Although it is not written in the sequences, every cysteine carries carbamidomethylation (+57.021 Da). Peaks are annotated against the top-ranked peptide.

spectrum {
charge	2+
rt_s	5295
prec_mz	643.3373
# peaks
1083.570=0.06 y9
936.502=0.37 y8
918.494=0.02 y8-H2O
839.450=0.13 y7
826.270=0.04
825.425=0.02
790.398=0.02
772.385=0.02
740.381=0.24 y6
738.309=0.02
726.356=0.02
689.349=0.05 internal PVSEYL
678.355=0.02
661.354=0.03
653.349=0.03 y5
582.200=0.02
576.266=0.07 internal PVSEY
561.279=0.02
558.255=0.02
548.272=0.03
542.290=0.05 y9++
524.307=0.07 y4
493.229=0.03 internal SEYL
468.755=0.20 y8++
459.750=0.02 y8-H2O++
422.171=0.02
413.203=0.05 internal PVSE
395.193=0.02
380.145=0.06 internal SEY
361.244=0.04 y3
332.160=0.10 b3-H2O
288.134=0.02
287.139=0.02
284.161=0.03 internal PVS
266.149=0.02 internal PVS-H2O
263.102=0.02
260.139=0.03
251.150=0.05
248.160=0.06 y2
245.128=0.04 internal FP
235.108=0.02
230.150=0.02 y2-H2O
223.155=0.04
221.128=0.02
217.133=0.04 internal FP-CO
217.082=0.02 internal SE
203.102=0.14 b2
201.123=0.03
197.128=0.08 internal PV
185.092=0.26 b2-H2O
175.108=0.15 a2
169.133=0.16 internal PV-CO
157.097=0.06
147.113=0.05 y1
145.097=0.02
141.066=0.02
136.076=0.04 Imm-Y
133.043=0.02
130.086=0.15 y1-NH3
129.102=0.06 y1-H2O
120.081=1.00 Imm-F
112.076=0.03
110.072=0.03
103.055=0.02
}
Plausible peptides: {"TTFPVSEYLTK": "99%"}
Molecular formula: C60H92N12O19; Theoretical neutral mass: 1284.6602 Da; Precursor mass error: -0.1 ppm; Intensity explained: 84%; From protein: Vitellogenin domain-containing protein (mttp, A0A8C4DHA7); Location: 854-864; Taxon: Dicentrarchus labrax; Observed mass: 1284.660 Da

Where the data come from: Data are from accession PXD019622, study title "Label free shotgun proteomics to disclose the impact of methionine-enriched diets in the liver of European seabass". The sample originates from Dicentrarchus labrax. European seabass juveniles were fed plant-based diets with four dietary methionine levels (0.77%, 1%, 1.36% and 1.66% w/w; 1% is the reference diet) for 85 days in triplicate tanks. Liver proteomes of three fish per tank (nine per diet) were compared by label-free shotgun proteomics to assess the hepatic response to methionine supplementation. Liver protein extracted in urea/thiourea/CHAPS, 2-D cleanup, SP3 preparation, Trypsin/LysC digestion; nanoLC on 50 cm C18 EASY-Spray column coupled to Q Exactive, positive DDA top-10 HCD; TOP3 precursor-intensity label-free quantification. The protease used was trypsin. What were the spectra measured on? Q Exactive.